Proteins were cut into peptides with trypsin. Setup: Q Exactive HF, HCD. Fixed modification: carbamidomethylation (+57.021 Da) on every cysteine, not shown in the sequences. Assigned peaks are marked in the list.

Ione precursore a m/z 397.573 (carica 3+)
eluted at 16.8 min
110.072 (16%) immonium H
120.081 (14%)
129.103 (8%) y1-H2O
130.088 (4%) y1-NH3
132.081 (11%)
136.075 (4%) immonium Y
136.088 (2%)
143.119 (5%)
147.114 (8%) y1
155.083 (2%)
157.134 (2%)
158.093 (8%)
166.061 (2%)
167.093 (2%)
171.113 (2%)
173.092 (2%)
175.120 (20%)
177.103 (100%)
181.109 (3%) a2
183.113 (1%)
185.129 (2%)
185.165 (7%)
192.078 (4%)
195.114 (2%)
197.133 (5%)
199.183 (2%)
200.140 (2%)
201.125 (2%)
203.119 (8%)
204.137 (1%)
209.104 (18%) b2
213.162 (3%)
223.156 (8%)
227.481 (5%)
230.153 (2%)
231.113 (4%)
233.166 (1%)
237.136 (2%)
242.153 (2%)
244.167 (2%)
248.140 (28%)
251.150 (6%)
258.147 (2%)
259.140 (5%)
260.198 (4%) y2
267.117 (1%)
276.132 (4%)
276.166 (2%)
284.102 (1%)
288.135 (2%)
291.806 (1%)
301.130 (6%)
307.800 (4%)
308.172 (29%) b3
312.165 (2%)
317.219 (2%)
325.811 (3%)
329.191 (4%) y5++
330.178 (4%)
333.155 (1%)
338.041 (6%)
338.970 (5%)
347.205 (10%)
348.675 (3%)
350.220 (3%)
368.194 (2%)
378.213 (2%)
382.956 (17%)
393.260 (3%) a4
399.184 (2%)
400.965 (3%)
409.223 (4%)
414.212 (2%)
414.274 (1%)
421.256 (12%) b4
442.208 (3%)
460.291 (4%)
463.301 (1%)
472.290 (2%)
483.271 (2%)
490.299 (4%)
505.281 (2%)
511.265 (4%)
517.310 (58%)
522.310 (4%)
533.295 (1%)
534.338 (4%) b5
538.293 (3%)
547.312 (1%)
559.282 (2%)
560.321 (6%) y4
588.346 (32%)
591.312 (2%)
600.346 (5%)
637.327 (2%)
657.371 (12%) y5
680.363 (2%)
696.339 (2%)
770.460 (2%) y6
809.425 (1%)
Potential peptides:
  AHVILPYHIK [high, 99%]
Modifications: none | Elemental formula: C58H91N15O12 | Explained intensity: 21% | Neutral mass: 1189.697 Da | Order not fixed by the main ion series: A1-H2, Y7-H8